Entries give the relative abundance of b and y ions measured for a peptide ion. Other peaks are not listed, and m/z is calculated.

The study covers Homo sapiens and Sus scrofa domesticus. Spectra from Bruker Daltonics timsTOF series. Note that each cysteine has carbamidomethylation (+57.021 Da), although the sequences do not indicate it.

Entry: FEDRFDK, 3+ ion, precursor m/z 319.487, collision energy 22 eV
283.158 : 999 = y4++
405.193 : 840 = y6++
565.309 : 783 = y4
340.672 : 772 = y5++
262.140 : 579 = y2
680.336 : 556 = y5
548.246 : 250 = b4

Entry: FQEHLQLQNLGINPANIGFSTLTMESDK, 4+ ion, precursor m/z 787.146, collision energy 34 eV
512.764 : 999 = b8++
654.838 : 799 = b11++
768.402 : 699 = b13++
862.912 : 699 = y16++
569.786 : 681 = b9++
1158.535 : 636 = y10
655.320 : 618 = b5
710.303 : 608 = y6
1308.670 : 536 = b11
542.236 : 409 = b4
896.462 : 363 = b7
609.255 : 336 = y5
711.380 : 227 = b12++
1215.556 : 164 = y11

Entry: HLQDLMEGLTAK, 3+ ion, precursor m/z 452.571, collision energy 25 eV
494.236 : 999 = b4
618.346 : 889 = y6
749.386 : 600 = y7
607.320 : 532 = b5
489.303 : 426 = y5
375.197 : 403 = y7++
924.424 : 316 = b8
218.150 : 302 = y2
379.209 : 275 = b3
251.150 : 238 = b2
738.360 : 234 = b6
319.198 : 225 = y3
862.470 : 41 = y8

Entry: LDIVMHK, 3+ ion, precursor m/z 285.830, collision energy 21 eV
514.281 : 999 = y4
284.172 : 379 = y2
415.212 : 320 = y3
627.365 : 210 = y5
229.118 : 181 = b2
314.186 : 176 = y5++

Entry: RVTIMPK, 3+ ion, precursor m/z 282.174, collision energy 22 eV
357.224 : 999 = b3
244.166 : 708 = y2
470.309 : 699 = b4
375.206 : 411 = y3
256.177 : 333 = b2
488.290 : 118 = y4
601.349 : 104 = b5
589.338 : 90 = y5

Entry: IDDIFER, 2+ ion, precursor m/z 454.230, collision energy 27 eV
794.368 : 999 = y6
344.145 : 851 = b3
679.341 : 661 = y5
451.230 : 598 = y3
304.162 : 485 = y2
564.314 : 464 = y4